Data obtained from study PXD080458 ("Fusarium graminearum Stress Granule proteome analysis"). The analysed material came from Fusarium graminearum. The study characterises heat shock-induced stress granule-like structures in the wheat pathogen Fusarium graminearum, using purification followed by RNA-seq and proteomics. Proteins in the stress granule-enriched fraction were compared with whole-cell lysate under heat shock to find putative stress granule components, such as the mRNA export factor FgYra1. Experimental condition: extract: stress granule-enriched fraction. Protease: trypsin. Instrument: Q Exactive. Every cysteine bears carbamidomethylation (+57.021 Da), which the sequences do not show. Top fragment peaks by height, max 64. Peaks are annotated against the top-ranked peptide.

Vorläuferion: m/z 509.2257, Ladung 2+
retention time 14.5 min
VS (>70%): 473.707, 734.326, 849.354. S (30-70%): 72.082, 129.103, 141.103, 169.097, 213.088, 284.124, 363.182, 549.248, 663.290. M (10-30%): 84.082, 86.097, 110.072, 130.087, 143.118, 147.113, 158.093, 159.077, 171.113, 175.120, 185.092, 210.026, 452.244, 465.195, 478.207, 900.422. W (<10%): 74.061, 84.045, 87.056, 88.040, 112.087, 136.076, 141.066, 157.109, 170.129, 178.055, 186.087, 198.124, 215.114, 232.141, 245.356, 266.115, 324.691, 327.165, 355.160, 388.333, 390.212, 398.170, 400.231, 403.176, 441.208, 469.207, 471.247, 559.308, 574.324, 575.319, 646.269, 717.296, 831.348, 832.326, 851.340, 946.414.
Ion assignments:
- 175.120: y1 +R
- 232.141: y2 +G
- 363.182: y3 +M
- 478.207: y4 +D
- 549.248: y5 +A
- 663.290: y6 +N
- 734.326: y7 +A
- 849.354: y8 +D
- 946.414: y9 +P
- 473.707: y9(2+)
- 169.097: b2 +AP
- 284.124: b3 +D
- 355.160: b4 +A
- 469.207: b5 +N
- 157.109: y1-18
- 158.093: y1-17
- 215.114: y2-17
- 646.269: y6-17
- 717.296: y7-17
- 831.348: y8-18
- 832.326: y8-17
- 465.195: y9-17(2+)
- 266.115: b3-18
- 141.103: a2
- 327.165: a4
- 441.208: a5
- 185.092: internal-PD-28
- 186.087: internal-AN
- 213.088: internal-PD
- 398.170: internal-PDAN
- 87.056: imm. N
- 88.040: imm. D
- 112.087: imm. R-17
Candidate sequences: {"APDANADMGR": "99%"}
Molecular formula: C39H64N14O16S
Calculated mass: 1016.4345 Da
Precursor mass error: +2.3 ppm
Intensity explained: 68%
Protein match: Alpha-mannosidase (FUG_LOCUS477286, A0A4E9EHA3)
Residues: 980-989
Protein's organism: Gibberella zeae
Order taken from the database: none